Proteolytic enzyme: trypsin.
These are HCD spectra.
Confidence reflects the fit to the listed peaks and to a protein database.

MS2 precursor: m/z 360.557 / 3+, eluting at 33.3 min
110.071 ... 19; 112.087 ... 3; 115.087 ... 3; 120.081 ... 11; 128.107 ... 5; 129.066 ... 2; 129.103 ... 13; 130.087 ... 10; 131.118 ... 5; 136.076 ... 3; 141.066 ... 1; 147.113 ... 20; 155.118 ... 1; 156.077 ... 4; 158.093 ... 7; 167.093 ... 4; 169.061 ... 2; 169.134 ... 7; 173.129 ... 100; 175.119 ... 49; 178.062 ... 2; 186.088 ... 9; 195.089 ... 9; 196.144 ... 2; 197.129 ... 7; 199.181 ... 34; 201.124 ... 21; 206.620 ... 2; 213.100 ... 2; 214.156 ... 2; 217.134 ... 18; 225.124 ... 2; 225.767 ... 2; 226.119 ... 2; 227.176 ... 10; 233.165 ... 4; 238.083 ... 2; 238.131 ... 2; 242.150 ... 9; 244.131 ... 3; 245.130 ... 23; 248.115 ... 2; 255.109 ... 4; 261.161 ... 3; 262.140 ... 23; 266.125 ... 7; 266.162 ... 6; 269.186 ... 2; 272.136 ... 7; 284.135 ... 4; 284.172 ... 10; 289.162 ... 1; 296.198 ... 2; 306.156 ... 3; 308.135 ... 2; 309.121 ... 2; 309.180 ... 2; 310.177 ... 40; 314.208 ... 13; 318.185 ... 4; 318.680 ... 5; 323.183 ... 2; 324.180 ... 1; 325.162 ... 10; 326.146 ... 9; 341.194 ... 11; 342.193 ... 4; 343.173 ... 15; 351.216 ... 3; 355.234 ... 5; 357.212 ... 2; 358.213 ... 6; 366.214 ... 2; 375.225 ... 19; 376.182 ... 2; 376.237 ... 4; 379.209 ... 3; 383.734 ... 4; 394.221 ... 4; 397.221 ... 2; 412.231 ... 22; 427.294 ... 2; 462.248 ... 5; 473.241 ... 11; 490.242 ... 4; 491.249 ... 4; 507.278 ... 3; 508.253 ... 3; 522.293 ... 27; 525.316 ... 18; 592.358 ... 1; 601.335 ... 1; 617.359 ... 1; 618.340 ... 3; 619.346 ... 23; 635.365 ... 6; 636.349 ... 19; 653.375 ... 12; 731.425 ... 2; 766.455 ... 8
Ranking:
1) SLLLQIAGHK 0.99
Modifications: none
Formula: C49H86N14O13
Calculated monoisotopic mass: 1078.6499 Da
Intensity explained: 40%
Precursor neutral mass: 1078.649 Da
Order taken from the database: S1-L2
Fragment annotation: 110.071 (Imm-H) | 129.103 (y(1)-H2O) | 130.087 (y(1)-NH3) | 147.113 (y(1)) | 173.129 (a(2)) | 201.124 (b(2)) | 206.620 (y(4)++) | 242.150 (IAG internal) | 266.125 (AGH internal) | 266.162 (y(2)-H2O) | 284.172 (y(2)) | 296.198 (b(3)-H2O) | 314.208 (b(3)) | 318.680 (y(6)-NH3++) | 323.183 (y(3)-H2O) | 341.194 (y(3)) | 355.234 (LLQ internal) | 379.209 (IAGH internal) | 383.734 (y(7)++) | 394.221 (y(4)-H2O) | 412.231 (y(4)) | 427.294 (b(4)) | 525.316 (y(5)) | 636.349 (y(6)-NH3) | 653.375 (y(6)) | 766.455 (y(7))